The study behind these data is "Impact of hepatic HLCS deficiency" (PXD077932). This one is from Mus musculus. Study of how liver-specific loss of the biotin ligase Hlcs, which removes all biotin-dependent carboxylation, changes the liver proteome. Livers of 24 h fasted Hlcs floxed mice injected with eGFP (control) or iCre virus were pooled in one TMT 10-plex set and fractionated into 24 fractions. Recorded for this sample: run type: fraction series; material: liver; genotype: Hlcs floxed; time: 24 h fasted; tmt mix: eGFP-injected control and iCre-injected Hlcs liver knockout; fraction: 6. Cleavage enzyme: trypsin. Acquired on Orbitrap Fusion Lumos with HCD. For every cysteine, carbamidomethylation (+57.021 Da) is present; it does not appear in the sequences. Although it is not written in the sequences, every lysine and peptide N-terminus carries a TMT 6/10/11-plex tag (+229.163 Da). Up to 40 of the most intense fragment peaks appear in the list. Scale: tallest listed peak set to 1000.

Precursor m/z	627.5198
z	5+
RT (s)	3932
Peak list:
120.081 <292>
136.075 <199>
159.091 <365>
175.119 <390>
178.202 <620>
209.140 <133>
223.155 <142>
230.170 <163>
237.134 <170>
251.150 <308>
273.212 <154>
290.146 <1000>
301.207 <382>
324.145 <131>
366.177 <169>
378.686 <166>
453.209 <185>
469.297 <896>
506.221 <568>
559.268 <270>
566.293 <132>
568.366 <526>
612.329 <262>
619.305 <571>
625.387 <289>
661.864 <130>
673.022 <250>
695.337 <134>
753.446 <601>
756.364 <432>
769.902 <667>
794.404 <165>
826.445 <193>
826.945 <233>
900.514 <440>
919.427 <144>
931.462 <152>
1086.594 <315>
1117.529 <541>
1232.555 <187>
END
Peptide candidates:
#1 APAVGQFWHVTDLHLDPTYHITDDR, 99%
Chemical formula: C140[13C]4H210N37[15N]O41
Monoisotopic mass: 3132.5620 Da
Error: +0.2 ppm
Explained intensity: 91%
Backbone bonds with an ion: 19 of 24
Taxon: Mus musculus
Neutral mass: 3132.563 Da
What each peak is:
mz,ion
120.08,imm(F)
136.08,imm(Y)
159.09,imm(W)
175.12,y(1)+
209.14,int. HV-CO
223.16,int. LH-CO
230.17,whole tag
237.13,int. HV
251.15,int. LH
273.21,a(1)+
290.15,y(2)+
301.21,b(1)+
324.15,int. WH
366.18,int. DLH
378.69,y(6)++
453.21,int. HVTD
469.30,b(3)+
506.22,y(4)+
559.27,y(9)++
568.37,b(4)+
612.33,b(9)++
619.31,y(5)+
625.39,b(5)+
661.86,b(10)++
673.02,b(16)+++
753.45,b(6)+
756.36,y(6)+
769.90,b(12)++
826.45,b(13)++
826.95,b(13)++ 13C
900.51,b(7)+
919.43,y(7)+
1086.59,b(8)+
1117.53,y(9)+
1232.56,y(10)+